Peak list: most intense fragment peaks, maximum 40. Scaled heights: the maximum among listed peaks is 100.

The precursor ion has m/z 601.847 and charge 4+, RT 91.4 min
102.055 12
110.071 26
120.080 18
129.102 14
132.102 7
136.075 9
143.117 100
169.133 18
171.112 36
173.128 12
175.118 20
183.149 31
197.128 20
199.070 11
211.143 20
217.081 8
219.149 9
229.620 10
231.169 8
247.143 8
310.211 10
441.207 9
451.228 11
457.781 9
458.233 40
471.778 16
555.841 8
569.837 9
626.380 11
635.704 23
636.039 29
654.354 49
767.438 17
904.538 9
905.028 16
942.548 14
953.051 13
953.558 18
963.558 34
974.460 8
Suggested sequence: GLESLPPLKLQQHPVLPVPGER (high, 90%)
Monoisotopic mass: 2403.3638 Da
From protein: Methionine--tRNA ligase, cytoplasmic (Mars1, Q68FL6)
Protein positions: 245-266
Taxon: Mus musculus
Precursor neutral mass: 2403.359 Da
Residues whose order the peaks leave open: G1-L2, E3-L5, P6-H13, P14-V15, P17-V18, P19-E21
Fragment matches: 102.055 is imm(E), 110.071 is imm(H), 143.117 is a2, 169.133 is internal-PV-CO, 171.112 is b2, 175.118 is y1, 183.149 is internal-LP-CO, 197.128 is internal-PV, 199.070 is internal-ES-H2O, 211.143 is internal-LP, 217.081 is internal-ES, 229.620 is y4²⁺, 310.211 is internal-PVL, 441.207 is y4-NH3, 458.233 is y4, 635.704 is y17³⁺, 636.039 is y17³⁺+i, 654.354 is y6, 767.438 is y7, 953.051 is y17²⁺, 953.558 is y17²⁺+i, 963.558 is y9

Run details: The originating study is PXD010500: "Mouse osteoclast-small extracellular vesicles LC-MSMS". Sample source (organism): Mus musculus. Recorded for this sample: strain: RAW264.7; material: small extracellular vesicles from maturing osteoclasts; treatment: RANKL 100 ng/mL and M-CSF 10 ng/mL; medium: alpha-MEM with 10% FBS; extract: 100,000 g pellet, tryptic digest. Proteins were subjected to digestion with trypsin. Measurements were performed with Q Exactive as the instrument.